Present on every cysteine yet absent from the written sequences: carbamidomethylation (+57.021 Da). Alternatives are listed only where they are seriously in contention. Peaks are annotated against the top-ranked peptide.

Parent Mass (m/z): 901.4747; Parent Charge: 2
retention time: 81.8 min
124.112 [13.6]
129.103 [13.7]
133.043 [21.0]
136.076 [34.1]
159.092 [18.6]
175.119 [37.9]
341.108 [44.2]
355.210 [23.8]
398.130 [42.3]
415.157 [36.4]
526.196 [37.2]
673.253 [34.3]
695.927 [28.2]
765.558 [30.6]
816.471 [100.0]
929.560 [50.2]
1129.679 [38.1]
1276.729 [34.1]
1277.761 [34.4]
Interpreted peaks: 175.119 y1, 816.471 y7, 929.560 y8, 1129.679 y10, 1276.729 y11, 341.108 b3, 398.130 b4, 526.196 b5, 673.253 b6, 415.157 internal-NDGQ
Peptide: (pyro)-QNDGQFTVIQLVGMLR
How sure: probable
Calculated mass: 1800.9193 Da; Precursor error: +8.6 ppm; Share of listed intensity explained: 68%; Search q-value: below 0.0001; Residues whose order the peaks leave open: Q1-D3, T7-V8, Q10-L15

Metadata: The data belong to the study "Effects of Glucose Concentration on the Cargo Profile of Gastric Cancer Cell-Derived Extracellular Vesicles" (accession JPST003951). Species: Mus musculus. Protease: trypsin. Spectrometer: Q Exactive.